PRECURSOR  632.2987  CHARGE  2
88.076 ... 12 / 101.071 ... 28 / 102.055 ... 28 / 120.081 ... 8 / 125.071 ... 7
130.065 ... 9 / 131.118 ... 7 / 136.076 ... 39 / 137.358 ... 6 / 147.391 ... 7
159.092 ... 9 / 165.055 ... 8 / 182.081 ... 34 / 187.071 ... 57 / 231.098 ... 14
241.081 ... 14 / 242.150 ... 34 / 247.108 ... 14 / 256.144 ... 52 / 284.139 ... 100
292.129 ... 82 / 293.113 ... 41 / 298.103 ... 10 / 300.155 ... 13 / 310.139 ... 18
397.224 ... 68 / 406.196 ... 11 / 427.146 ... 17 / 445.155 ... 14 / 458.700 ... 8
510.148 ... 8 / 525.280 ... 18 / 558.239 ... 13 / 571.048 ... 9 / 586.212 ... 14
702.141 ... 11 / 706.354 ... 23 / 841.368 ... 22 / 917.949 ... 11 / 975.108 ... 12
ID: EEGEIPWLQY
P(correct): 99%
Competing matches: nothing close
Mods: none
Elemental formula: C59H82N12O19
Theoretical neutral mass: 1262.5819 Da
Precursor error: +0.7 ppm
Cleavages seen: 5 of 9
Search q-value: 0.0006
Precursor neutral mass: 1262.583 Da
Order taken from the database: E1-E4, P6-W7
Annotated peaks:
  101.071 immonium Q
  102.055 a1
  136.076 immonium Y
  159.092 immonium W
  182.081 y1
  231.098 a2
  241.081 b2-H2O
  292.129 y2-H2O
  293.113 y2-NH3
  298.103 b3-H2O
  300.155 internal GEI
  310.139 y2
  397.224 internal IPW
  406.196 y3-NH3
  427.146 b4-H2O
  445.155 b4
  525.280 internal PWLQ
  558.239 b5
  706.354 y5
  841.368 b7

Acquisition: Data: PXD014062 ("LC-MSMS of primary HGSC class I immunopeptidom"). In terms of species, the sample is from Homo sapiens. Conditions of this sample: material: ovarian tumor tissue; clinical group: high-grade serous ovarian carcinoma; extract: MHC class I immunoprecipitated peptides (W6/32). The peptides were not produced by a protease digestion step. What were the spectra measured on? Q Exactive HF.